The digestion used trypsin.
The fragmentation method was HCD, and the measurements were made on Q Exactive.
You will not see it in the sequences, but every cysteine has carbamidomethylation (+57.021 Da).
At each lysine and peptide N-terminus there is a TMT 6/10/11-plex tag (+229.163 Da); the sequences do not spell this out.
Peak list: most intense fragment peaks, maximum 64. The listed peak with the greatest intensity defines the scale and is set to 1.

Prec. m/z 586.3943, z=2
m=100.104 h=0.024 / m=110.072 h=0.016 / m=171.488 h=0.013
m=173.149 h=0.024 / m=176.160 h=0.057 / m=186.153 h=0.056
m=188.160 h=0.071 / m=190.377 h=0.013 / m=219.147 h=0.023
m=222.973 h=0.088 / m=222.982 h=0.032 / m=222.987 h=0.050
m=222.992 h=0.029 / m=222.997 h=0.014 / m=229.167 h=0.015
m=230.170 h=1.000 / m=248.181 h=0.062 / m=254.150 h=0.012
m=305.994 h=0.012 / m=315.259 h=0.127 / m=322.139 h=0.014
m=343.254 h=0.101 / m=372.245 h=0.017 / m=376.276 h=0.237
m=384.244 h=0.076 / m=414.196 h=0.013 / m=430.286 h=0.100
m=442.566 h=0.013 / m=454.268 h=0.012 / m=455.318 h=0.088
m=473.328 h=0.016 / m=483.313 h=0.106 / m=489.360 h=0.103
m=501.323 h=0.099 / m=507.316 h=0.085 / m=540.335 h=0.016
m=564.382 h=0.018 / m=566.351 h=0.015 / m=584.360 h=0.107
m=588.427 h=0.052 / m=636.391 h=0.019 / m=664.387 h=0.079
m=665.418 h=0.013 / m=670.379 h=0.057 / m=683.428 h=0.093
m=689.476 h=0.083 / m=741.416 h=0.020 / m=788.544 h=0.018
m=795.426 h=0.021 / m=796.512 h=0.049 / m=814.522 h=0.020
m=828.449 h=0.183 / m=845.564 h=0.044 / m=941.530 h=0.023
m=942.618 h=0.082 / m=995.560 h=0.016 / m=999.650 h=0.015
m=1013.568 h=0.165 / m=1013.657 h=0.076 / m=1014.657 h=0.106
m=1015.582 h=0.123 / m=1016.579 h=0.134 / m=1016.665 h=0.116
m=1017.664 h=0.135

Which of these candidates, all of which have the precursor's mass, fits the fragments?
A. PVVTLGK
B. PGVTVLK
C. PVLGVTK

Choice B (PGVTVLK). b and y ion matches: 3 for A, 11 for B and 3 for C.

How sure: 0.99
Peaks accounted for: 230.170 = cleaved tag, 376.276 = y1, 584.360 = b4, 483.313 = b3, 489.360 = y2, 683.428 = b5, 455.318 = a3, 689.476 = y4, 384.244 = b2, 588.427 = y3, 796.512 = b6, 845.564 = y6, 788.544 = y5, 566.351 = b4-H2O, 665.418 = b5-H2O